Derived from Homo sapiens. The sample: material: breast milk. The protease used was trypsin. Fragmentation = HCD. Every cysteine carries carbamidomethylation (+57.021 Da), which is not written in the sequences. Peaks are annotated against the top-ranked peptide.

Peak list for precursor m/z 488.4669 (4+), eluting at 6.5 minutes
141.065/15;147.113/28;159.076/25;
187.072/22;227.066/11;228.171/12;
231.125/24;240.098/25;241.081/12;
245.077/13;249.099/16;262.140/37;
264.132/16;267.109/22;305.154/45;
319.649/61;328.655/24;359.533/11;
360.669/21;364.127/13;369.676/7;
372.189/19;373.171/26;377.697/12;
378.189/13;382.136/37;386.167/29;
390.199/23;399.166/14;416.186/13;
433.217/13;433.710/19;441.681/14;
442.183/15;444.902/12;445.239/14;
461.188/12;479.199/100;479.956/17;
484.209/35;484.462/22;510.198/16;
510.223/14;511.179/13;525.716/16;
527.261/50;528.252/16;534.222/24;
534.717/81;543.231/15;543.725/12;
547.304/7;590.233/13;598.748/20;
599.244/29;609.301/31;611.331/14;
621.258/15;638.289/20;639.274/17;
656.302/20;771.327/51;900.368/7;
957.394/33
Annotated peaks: 147.113 = y1 | 262.140 = y2 | 390.199 = y3 | 527.261 = y4 | 264.132 = y4²⁺ | 656.302 = y5 | 328.655 = y5²⁺ | 771.327 = y6 | 386.167 = y6²⁺ | 900.368 = y7 | 957.394 = y8 | 479.199 = y8²⁺ | 543.231 = y9²⁺ | 228.171 = b2 | 609.301 = b5 | 305.154 = b5²⁺ | 369.676 = b6²⁺ | 433.710 = b7²⁺ | 372.189 = y3-H2O | 373.171 = y3-NH3 | 638.289 = y5-H2O | 639.274 = y5-NH3 | 319.649 = y5-H2O²⁺ | 441.681 = y7-H2O²⁺ | 534.222 = y9-H2O²⁺ | 534.717 = y9-NH3²⁺ | 598.748 = y10-NH3²⁺ | 360.669 = b6-H2O²⁺ | 484.209 = p-NH3⁴⁺ | 159.076 = internal GE-CO | 187.072 = internal GE | 227.066 = internal ED-H2O | 245.077 = internal ED | 249.099 = internal HE-H2O | 267.109 = internal HE | 364.127 = internal HED-H2O | 382.136 = internal HED | 510.198 = internal DEHQ | 511.179 = internal HEDQ(deam) | 442.183 = y7-H2O²⁺ isotope | 484.462 = p-NH3⁴⁺ isotope | 599.244 = y10-NH3²⁺ isotope
What it could be:
- VKHEDQ(deam)QQGEDEHQDK - 80%
- VKHEDQQQ(deam)GEDEHQDK - 10%
- VKHEDQQ(deam)QGEDEHQDK - 10%
Too few site-determining ions to place the modification firmly.
Protein's organism: Homo sapiens
Observed mass: 1949.838 Da